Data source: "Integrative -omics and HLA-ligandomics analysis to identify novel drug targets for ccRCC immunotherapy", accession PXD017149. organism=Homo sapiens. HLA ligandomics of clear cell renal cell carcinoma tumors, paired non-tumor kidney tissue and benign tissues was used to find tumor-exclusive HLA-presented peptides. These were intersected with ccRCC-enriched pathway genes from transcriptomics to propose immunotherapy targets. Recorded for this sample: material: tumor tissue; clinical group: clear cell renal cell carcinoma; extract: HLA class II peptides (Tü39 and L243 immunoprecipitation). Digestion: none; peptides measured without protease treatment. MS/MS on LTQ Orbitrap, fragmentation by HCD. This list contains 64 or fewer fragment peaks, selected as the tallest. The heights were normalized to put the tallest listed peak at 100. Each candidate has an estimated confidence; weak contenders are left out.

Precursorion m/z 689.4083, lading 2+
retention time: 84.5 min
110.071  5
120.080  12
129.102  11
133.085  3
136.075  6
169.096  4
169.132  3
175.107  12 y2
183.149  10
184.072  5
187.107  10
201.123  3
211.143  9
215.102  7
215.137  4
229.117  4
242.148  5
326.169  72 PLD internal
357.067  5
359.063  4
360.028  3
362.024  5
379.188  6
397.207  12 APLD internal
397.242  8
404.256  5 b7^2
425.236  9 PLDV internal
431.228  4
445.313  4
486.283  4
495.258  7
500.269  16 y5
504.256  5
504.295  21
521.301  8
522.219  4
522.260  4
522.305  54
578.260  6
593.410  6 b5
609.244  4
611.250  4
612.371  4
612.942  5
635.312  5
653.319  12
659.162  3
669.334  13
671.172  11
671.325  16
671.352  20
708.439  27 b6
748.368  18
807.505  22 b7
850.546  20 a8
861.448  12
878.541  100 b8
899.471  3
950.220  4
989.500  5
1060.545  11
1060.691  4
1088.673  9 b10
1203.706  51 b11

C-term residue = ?
Glycine, G.

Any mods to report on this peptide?
No, nothing to report.

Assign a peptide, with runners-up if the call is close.
1. RLPIIDVAPLDVG (confidence 99%)

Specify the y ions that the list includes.
y2 and y5.

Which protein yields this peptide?
Collagen alpha-1(I) chain (COL1A1, P02452), residues 1436 to 1448.